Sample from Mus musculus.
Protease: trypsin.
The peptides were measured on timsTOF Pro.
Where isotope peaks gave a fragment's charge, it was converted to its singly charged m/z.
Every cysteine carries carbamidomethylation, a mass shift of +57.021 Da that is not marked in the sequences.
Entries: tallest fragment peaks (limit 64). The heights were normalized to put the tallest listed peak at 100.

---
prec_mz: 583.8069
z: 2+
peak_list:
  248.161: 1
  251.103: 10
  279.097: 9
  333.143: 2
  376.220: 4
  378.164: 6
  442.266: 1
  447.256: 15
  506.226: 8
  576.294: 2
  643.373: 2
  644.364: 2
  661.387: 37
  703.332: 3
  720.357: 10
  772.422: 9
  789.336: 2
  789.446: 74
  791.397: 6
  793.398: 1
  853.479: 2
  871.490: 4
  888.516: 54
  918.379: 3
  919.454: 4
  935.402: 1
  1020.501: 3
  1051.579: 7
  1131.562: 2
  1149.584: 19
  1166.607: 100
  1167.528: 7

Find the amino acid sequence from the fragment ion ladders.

Neutral precursor mass: 1165.599 Da, from m/z 583.8069 at charge 2+.

y series, read from the C-terminus, beginning at water plus a proton (19.018):
y2 248.161: +229.143 = a gap that could be K + T
y3 376.220: +128.059 = Q
y4 447.256: +71.036 = A
y? 661.387: +214.131 = a gap that could be L/I + T
y? 789.446: +128.059 = Q
y? 888.516: +99.070 = V
y? 1051.579: +163.063 = Y
Going from the last y ion to the whole peptide (MH+): 115.03 = D

b ladder, starting at 1.007 for a proton, read from the N-terminus:
b2 279.097: +278.090 = a gap that could be D + Y, or F + M, or M + M(+15.99)
b3 378.164: +99.067 = V
b4 506.226: +128.062 = Q
b? 720.357: +214.131 = a gap that could be L/I + T
b? 791.397: +71.040 = A
b? 919.454: +128.057 = Q
b? 1020.501: +101.047 = T
End of the b ladder to MH+ - H2O: 128.09 = K

From these steps alone: DYVQ(214.131 Da)AQTK.

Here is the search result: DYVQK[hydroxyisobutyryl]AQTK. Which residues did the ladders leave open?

214.131 = K[hydroxyisobutyryl] (calculated 214.132)
Peptide mass: 1165.598 Da (calculated).

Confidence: 90%
What each peak is: {"y_2": 248.16, "y_3": 376.22, "y_4": 447.26, "y_5": 661.39, "y_6": 789.45, "y_7": 888.52, "y_8": 1051.58, "b_2": 279.10, "b_3": 378.16, "b_4": 506.23, "b_5": 720.36, "b_6": 791.40, "b_7": 919.45, "b_8": 1020.50, "y_5-H2O": 643.37, "y_5-NH3": 644.36, "y_6-NH3": 772.42, "y_7-NH3": 871.49, "b_5-NH3": 703.33, "a_2": 251.10, "precursor": 1166.61, "int(VQK[hydroxyisobutyryl])": 442.27}